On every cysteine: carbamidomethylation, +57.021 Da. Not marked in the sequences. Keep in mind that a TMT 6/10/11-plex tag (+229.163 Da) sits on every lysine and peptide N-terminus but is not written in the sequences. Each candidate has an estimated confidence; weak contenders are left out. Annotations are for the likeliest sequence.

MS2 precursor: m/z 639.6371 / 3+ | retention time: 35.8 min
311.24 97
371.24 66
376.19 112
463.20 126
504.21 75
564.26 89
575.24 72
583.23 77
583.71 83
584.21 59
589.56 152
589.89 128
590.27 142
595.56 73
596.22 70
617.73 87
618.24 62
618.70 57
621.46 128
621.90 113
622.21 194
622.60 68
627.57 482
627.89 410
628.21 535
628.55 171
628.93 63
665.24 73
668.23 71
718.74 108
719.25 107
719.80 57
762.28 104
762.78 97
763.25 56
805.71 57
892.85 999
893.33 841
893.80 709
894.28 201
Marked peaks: y3 (376.19), y4 (463.20), y5 (564.26), y6 (665.24), b8^2 (504.21), b10^2 (583.71), b16^2 (892.85), b11-18^2 (617.73), b13-18^2 (718.74), b14-18^2 (762.28)
First choice: TGSESSQTGTSTTSSRN (prob. 85%)
Molecular formula: C70[13C]4H126N23[15N]O35; Calculated mass: 1915.8922 Da; Precursor error: -1.4 ppm; Intensity explained: 26%; Source protein: Eukaryotic translation initiation factor 4B (EIF4B, P23588); Residues: 420-436; Termini: one end was not made by the enzyme; Order not shown by the fragments: T1-T8, G9-T10, S15-R16

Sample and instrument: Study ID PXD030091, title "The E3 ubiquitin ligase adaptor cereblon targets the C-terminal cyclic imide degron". The study covers Homo sapiens and Bos taurus. Sample details: strain: MM.1S; material: cells. Protease for the digest: trypsin. Tandem mass spectra were obtained on Orbitrap Fusion Lumos by means of CID fragmentation. Fragment m/z values are accurate only to about 0.5.